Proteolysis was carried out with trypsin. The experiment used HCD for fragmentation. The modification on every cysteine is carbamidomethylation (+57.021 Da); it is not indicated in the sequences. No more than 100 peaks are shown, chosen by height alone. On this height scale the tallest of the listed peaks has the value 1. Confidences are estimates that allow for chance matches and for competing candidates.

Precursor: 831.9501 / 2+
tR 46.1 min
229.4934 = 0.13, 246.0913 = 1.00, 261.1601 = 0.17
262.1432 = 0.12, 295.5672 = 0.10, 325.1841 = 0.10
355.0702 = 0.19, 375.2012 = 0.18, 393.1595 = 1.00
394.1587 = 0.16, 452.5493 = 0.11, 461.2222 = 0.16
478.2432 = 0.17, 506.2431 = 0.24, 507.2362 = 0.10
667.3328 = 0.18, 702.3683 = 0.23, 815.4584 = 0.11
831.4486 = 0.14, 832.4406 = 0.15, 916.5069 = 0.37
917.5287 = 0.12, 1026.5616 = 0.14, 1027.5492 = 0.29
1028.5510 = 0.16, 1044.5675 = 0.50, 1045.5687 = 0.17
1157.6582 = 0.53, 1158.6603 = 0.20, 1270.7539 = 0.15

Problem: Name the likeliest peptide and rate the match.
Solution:
  MNFLIQTINNLVDK - 0.99

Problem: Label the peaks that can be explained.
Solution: 246.0913 [b2] | 261.1601 [int(FL)] | 262.1432 [y2] | 375.2012 [int(NFL)] | 393.1595 [b3] | 394.1587 [b3 isotope] | 506.2431 [b4] | 702.3683 [y6] | 815.4584 [y7] | 916.5069 [y8] | 1026.5616 [y9-H2O] | 1027.5492 [y9-NH3] | 1028.5510 [y9-NH3 isotope] | 1044.5675 [y9] | 1045.5687 [y9 isotope] | 1157.6582 [y10] | 1158.6603 [y10 isotope] | 1270.7539 [y11]

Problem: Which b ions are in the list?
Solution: b2, b3 and b4.

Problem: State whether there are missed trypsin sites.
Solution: There are none.